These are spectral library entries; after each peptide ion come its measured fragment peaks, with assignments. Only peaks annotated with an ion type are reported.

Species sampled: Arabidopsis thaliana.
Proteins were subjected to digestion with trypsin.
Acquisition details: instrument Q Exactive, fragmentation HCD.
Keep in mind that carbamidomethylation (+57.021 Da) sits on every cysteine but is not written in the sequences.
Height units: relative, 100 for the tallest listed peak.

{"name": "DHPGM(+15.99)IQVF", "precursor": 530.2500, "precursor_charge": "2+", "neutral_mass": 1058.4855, "data": [[120.081, 100, "immonium F"], [166.086, 31, "y1"], [265.153, 12, "y2"], [277.605, 13, "b5++"], [302.117, 18, "internal PGM(+15.99)"], [415.201, 9, "internal PGM(+15.99)I"], [554.203, 62, "b5"], [667.290, 16, "b6"], [795.349, 15, "b7"]]}
Match probability: 0.95